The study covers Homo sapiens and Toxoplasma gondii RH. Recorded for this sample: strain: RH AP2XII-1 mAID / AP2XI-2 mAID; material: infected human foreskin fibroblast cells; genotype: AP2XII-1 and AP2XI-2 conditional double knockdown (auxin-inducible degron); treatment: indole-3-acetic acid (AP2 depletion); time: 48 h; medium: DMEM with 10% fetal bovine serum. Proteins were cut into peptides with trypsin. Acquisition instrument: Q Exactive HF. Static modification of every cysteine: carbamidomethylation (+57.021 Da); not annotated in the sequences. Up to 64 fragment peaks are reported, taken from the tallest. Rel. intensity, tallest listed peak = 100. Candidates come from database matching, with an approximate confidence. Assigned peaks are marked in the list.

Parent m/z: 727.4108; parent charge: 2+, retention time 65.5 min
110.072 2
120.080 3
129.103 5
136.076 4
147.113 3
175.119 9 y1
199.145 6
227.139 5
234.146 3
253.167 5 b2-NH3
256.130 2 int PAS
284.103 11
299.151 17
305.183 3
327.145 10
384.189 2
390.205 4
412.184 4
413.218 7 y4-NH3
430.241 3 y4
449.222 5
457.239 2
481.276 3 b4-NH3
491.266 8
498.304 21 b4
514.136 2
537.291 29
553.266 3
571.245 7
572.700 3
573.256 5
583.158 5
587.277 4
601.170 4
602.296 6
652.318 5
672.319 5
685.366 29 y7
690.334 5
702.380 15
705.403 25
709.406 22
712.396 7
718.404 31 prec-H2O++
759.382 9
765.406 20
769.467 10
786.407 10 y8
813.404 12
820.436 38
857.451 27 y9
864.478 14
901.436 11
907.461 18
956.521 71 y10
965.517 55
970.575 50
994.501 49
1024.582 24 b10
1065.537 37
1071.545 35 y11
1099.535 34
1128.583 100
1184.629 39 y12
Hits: {"LRLDVATPASPASR": "99%"}
PTMs: none | Chemical formula: C62H108N20O20 | Monoisotopic mass: 1452.8049 Da | Mass error: +1.5 ppm | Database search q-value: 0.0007 | Source protein: CTP synthase (BN1205_105030, B6KVB6) | Position in protein: 324-337 | Species: Toxoplasma gondii | Observed mass: 1452.807 Da